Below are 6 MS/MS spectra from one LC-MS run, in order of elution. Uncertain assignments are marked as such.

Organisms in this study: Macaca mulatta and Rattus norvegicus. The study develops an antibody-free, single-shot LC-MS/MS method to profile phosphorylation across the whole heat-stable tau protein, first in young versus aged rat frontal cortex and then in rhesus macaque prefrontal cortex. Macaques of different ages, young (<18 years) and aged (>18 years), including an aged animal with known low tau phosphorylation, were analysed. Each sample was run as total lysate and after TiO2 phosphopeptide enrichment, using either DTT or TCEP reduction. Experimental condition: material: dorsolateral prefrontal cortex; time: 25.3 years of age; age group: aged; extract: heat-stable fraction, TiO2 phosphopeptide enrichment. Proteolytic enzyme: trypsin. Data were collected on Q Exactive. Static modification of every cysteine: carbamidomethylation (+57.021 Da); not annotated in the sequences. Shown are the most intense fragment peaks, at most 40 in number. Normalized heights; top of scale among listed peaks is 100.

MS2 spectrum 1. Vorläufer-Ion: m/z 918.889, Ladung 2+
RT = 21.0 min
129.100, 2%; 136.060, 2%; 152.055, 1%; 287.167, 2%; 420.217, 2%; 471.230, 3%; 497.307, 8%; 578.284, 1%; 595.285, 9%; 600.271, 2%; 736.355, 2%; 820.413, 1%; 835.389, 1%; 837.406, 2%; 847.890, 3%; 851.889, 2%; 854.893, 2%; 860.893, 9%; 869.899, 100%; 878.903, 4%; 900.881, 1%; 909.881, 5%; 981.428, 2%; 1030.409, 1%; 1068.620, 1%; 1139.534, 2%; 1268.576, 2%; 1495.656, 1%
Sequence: S(ph)RTGSESSQTGTSATSGR (tentative, 50%); alternatively SRTGS(ph)ESSQTGTSATSGR (speculative, 25%); alternatively SRT(ph)GSESSQTGTSATSGR (speculative, 15%)
The fragments leave the site open.
Marked peaks, taking the likeliest candidate:
129.100, 2% "none"; 136.060, 2% "none"; 152.055, 1% "none"; 287.167, 2% "none"; 420.217, 2% "y4"; 471.230, 3% "b5-98"; 497.307, 8% "none"; 578.284, 1% "y6"; 595.285, 9% "none"; 600.271, 2% "b6-98"; 736.355, 2% "y8"; 820.413, 1% "none"; 835.389, 1% "y17^2"; 837.406, 2% "y9"; 847.890, 3% "none"; 851.889, 2% "none"; 854.893, 2% "none"; 860.893, 9% "none"; 869.899, 100% "precursor-98^2"; 878.903, 4% "none"; 900.881, 1% "none"; 909.881, 5% "precursor-18^2"; 981.428, 2% "none"; 1030.409, 1% "none"; 1068.620, 1% "none"; 1139.534, 2% "y12"; 1268.576, 2% "y13"; 1495.656, 1% "y16-18"

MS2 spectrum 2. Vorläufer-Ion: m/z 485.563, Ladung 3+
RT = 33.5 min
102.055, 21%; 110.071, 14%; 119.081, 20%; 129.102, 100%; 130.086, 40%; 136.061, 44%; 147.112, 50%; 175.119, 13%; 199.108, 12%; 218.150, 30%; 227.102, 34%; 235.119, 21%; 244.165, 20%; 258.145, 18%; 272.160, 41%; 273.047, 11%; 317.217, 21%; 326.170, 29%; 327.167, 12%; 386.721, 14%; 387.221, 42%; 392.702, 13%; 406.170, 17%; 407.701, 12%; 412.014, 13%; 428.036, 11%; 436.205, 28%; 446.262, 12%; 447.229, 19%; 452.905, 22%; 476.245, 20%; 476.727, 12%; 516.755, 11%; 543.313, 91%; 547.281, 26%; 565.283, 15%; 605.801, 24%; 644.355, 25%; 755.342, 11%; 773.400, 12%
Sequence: KES(ph)KEETPEVAK (firm, 99%)
Elemental formula: C58H100N15O26P; Calculated monoisotopic mass: 1453.6702 Da; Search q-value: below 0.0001
Marked peaks:
102.055, 21% "Imm-E"; 110.071, 14% "none"; 119.081, 20% "none"; 129.102, 100% "y1-18"; 130.086, 40% "y1-17"; 136.061, 44% "none"; 147.112, 50% "y1"; 175.119, 13% "none"; 199.108, 12% "int. TP"; 218.150, 30% "y2"; 227.102, 34% "int. PE"; 235.119, 21% "none"; 244.165, 20% "none"; 258.145, 18% "b2"; 272.160, 41% "y5^2"; 273.047, 11% "none"; 317.217, 21% "y3"; 326.170, 29% "int. PEV"; 327.167, 12% "b3-98"; 386.721, 14% "none"; 387.221, 42% "none"; 392.702, 13% "none"; 406.170, 17% "b6^2"; 407.701, 12% "b7-98^2"; 412.014, 13% "none"; 428.036, 11% "none"; 436.205, 28% "none"; 446.262, 12% "y4"; 447.229, 19% "none"; 452.905, 22% "precursor-98^3"; 476.245, 20% "none"; 476.727, 12% "none"; 516.755, 11% "none"; 543.313, 91% "y5"; 547.281, 26% "none"; 565.283, 15% "none"; 605.801, 24% "b11-98^2"; 644.355, 25% "y6"; 755.342, 11% "none"; 773.400, 12% "y7"

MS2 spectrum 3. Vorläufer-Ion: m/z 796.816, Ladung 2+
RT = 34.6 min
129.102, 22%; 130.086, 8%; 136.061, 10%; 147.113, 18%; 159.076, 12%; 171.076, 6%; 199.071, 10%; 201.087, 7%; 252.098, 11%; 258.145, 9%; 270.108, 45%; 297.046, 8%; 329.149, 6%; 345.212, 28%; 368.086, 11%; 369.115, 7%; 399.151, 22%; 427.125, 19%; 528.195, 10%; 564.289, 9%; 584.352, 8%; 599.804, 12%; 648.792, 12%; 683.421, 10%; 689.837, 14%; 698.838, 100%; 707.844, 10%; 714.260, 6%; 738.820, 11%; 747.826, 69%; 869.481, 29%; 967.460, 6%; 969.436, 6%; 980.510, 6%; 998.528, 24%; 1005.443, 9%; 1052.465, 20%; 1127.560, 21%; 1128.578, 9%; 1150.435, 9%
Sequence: S(ph)EAEEGEVRT(ph)PTK (firm, 99%)
Elemental formula: C58H99N17O31P2; Calculated monoisotopic mass: 1591.6168 Da; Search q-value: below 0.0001
Marked peaks:
129.102, 22% "y1-18"; 130.086, 8% "y1-17"; 136.061, 10% "none"; 147.113, 18% "y1"; 159.076, 12% "none"; 171.076, 6% "none"; 199.071, 10% "b2-98"; 201.087, 7% "int. EA"; 252.098, 11% "none"; 258.145, 9% "none"; 270.108, 45% "b3-98"; 297.046, 8% "b2"; 329.149, 6% "none"; 345.212, 28% "y3"; 368.086, 11% "b3"; 369.115, 7% "none"; 399.151, 22% "b4-98"; 427.125, 19% "none"; 528.195, 10% "b5-98"; 564.289, 9% "y10-98^2"; 584.352, 8% "y5-98"; 599.804, 12% "y11-98^2"; 648.792, 12% "y11^2"; 683.421, 10% "y6-98"; 689.837, 14% "none"; 698.838, 100% "none"; 707.844, 10% "none"; 714.260, 6% "b7-98"; 738.820, 11% "none"; 747.826, 69% "precursor-98^2"; 869.481, 29% "y8-98"; 967.460, 6% "y8"; 969.436, 6% "b9-98"; 980.510, 6% "none"; 998.528, 24% "y9-98"; 1005.443, 9% "none"; 1052.465, 20% "none"; 1127.560, 21% "y10-98"; 1128.578, 9% "none"; 1150.435, 9% "b10-98"

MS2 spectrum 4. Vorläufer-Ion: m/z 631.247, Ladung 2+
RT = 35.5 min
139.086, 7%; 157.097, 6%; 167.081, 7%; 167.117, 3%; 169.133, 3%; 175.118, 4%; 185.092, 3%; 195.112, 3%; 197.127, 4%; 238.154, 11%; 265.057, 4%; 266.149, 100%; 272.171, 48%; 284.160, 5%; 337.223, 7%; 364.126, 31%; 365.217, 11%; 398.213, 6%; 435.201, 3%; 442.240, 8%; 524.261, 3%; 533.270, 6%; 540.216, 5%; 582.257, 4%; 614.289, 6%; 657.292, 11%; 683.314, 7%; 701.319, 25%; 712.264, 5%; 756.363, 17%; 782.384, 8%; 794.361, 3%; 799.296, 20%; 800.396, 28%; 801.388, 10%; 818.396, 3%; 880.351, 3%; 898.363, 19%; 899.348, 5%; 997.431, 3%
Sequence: S(ph)PVVSGDTS(ph)PR (good, 95%)
Elemental formula: C45H78N14O24P2; Calculated monoisotopic mass: 1260.4789 Da; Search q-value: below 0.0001
Marked peaks:
139.086, 7% "none"; 157.097, 6% "none"; 167.081, 7% "b2-98"; 167.117, 3% "none"; 169.133, 3% "int. PV-28"; 175.118, 4% "y1"; 185.092, 3% "none"; 195.112, 3% "none"; 197.127, 4% "int. PV"; 238.154, 11% "none"; 265.057, 4% "b2"; 266.149, 100% "b3-98"; 272.171, 48% "y2"; 284.160, 5% "none"; 337.223, 7% "none"; 364.126, 31% "b3"; 365.217, 11% "b4-98"; 398.213, 6% "none"; 435.201, 3% "none"; 442.240, 8% "y4-98"; 524.261, 3% "none"; 533.270, 6% "none"; 540.216, 5% "y4"; 582.257, 4% "precursor-98^2"; 614.289, 6% "y6-98"; 657.292, 11% "none"; 683.314, 7% "none"; 701.319, 25% "y7-98"; 712.264, 5% "y6"; 756.363, 17% "none"; 782.384, 8% "none"; 794.361, 3% "none"; 799.296, 20% "y7"; 800.396, 28% "none"; 801.388, 10% "none"; 818.396, 3% "none"; 880.351, 3% "y8-18"; 898.363, 19% "y8"; 899.348, 5% "none"; 997.431, 3% "y9"

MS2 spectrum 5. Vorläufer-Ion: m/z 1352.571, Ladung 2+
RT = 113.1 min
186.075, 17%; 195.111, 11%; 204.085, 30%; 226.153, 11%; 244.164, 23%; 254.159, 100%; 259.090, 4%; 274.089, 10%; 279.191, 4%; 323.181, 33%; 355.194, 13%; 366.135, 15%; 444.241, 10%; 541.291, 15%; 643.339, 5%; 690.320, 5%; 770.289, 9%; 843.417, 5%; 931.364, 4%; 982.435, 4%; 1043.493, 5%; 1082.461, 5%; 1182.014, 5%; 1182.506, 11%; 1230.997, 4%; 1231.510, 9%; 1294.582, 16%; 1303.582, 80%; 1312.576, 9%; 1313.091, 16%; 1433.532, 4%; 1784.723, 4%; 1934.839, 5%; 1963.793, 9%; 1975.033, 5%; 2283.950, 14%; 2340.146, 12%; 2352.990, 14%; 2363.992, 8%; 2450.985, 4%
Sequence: RPS(ph)PHDEEEFEVEEAAEAQAEPK (good, 90%)
Elemental formula: C111H167N30O47P; Calculated monoisotopic mass: 2703.1337 Da; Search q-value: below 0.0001
Marked peaks:
186.075, 17% "none"; 195.111, 11% "none"; 204.085, 30% "none"; 226.153, 11% "y2-18"; 244.164, 23% "y2"; 254.159, 100% "b2"; 259.090, 4% "int. EE"; 274.089, 10% "none"; 279.191, 4% "none"; 323.181, 33% "b3-98"; 355.194, 13% "y3-18"; 366.135, 15% "none"; 444.241, 10% "y4"; 541.291, 15% "none"; 643.339, 5% "y6"; 690.320, 5% "none"; 770.289, 9% "b6"; 843.417, 5% "y8"; 931.364, 4% "b15^2"; 982.435, 4% "none"; 1043.493, 5% "y10"; 1082.461, 5% "none"; 1182.014, 5% "b21-98^2"; 1182.506, 11% "b21-98^2 13C"; 1230.997, 4% "b21^2"; 1231.510, 9% "none"; 1294.582, 16% "none"; 1303.582, 80% "precursor-98^2"; 1312.576, 9% "none"; 1313.091, 16% "none"; 1433.532, 4% "b11"; 1784.723, 4% "none"; 1934.839, 5% "y17"; 1963.793, 9% "b17-98"; 1975.033, 5% "none"; 2283.950, 14% "y20"; 2340.146, 12% "none"; 2352.990, 14% "y21-98"; 2363.992, 8% "none"; 2450.985, 4% "y21"

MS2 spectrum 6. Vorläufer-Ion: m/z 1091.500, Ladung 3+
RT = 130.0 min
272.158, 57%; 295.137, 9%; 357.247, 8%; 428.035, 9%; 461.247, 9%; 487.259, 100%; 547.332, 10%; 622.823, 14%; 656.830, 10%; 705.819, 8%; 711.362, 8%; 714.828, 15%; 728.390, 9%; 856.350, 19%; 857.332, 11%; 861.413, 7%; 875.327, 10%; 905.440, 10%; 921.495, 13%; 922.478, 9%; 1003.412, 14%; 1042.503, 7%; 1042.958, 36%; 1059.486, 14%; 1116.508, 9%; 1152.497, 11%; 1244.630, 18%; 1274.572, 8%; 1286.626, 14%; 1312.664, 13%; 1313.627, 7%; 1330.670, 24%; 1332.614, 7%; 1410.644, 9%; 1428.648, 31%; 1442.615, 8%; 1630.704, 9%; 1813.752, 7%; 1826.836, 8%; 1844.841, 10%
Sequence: TVAISDAAQLPHDYCTTPGGTLFSTT(ph)PGGTR (speculative, 30%); alternatively TVAISDAAQLPHDYCTTPGGTLFS(ph)TTPGGTR (speculative, 20%); alternatively TVAISDAAQLPHDYCTTPGGTLFST(ph)TPGGTR (speculative, 10%)
The fragments leave the site open.
Marked peaks, taking the likeliest candidate:
272.158, 57% "b3"; 295.137, 9% "none"; 357.247, 8% "none"; 428.035, 9% "none"; 461.247, 9% "none"; 487.259, 100% "y5"; 547.332, 10% "none"; 622.823, 14% "none"; 656.830, 10% "none"; 705.819, 8% "y14-18^2"; 711.362, 8% "b8-18"; 714.828, 15% "y14^2"; 728.390, 9% "none"; 856.350, 19% "y8"; 857.332, 11% "none"; 861.413, 7% "none"; 875.327, 10% "none"; 905.440, 10% "y9-98"; 921.495, 13% "none"; 922.478, 9% "none"; 1003.412, 14% "y9"; 1042.503, 7% "none"; 1042.958, 36% "none"; 1059.486, 14% "none"; 1116.508, 9% "y10"; 1152.497, 11% "none"; 1244.630, 18% "none"; 1274.572, 8% "y12"; 1286.626, 14% "none"; 1312.664, 13% "none"; 1313.627, 7% "none"; 1330.670, 24% "y14-98"; 1332.614, 7% "none"; 1410.644, 9% "y14-18"; 1428.648, 31% "y14"; 1442.615, 8% "none"; 1630.704, 9% "none"; 1813.752, 7% "none"; 1826.836, 8% "b17-18"; 1844.841, 10% "b17"